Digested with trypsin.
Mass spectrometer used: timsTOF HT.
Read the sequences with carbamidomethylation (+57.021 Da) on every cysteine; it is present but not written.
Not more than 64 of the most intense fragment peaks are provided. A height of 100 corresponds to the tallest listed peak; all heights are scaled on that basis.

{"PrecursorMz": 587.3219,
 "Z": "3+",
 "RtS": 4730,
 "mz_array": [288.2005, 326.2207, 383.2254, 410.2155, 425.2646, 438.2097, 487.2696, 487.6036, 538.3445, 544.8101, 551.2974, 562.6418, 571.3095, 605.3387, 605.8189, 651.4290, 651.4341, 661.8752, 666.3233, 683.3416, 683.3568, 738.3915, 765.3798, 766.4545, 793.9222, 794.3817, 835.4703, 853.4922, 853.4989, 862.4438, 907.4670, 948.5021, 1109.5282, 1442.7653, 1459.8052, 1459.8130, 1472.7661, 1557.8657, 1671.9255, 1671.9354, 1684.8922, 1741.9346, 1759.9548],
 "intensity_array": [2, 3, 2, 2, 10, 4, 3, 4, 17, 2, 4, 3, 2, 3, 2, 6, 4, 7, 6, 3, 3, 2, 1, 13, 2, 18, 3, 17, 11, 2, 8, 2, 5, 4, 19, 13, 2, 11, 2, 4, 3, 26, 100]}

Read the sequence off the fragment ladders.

Taking the precursor at m/z 587.3219 with its charge of 3+, we get a neutral mass of 1758.944 Da.

With water plus a proton (19.018) as the starting point, the y ladder from the C-terminus reads:
y2 288.2005: +269.1827 = possibly L/I + R (order not shown)
y3 425.2646: +137.0641 = H
y4 538.3445: +113.0799 = L/I
y5 651.4290: +113.0845 = L/I
y6 766.4545: +115.0255 = D
y7 853.4922: +87.0377 = S
y 1459.8052: +606.3130 = a gap, not read here
How far from the last y ion to MH+? 300.15 = a gap, not read here

b ladder, read from the N-terminal end, beginning with a proton (1.007):
b 438.2097: +437.2024 = a gap, not read here
b 551.2974: +113.0877 = L/I
b 666.3233: +115.0259 = D
b 794.3817: +128.0584 = Q
b 907.4670: +113.0853 = L/I
b 1109.5282: +202.0612 = possibly A + M, or D + S (order not shown)
b 1472.7661: +363.2379 = a gap, not read here
Interval from the last b ion to the full peptide (MH+ less H2O): 269.17 = possibly L/I + R (order not shown)

The complement of y 1459.8052 lies 137.06 from b 438.2097: H

Combined: (300.15 Da)HLDQLSDLLH(269.1827 Da). These steps give only the mass of each gap. Read L as L or I.

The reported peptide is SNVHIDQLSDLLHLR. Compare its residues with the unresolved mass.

The gap of 300.15 is SNV, calculated 300.143.
The gap of 269.1827 is LR, calculated 269.185.
The peptide's calculated mass is 1758.938 Da.

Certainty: secure
Fragment matches:
y2	288.2005
y5^2	326.2207
a4	410.2155
y3	425.2646
b4	438.2097
y4	538.3445
b5	551.2974
y10^2	605.3387
y5	651.4290
y11^2	661.8752
b6	666.3233
y6	766.4545
b7	794.3817
y7-H2O	835.4703
y7	853.4922
b8	907.4670
b10	1109.5282
y12-NH3	1442.7653
y12	1459.8052
b13	1472.7661
precursor	1759.9548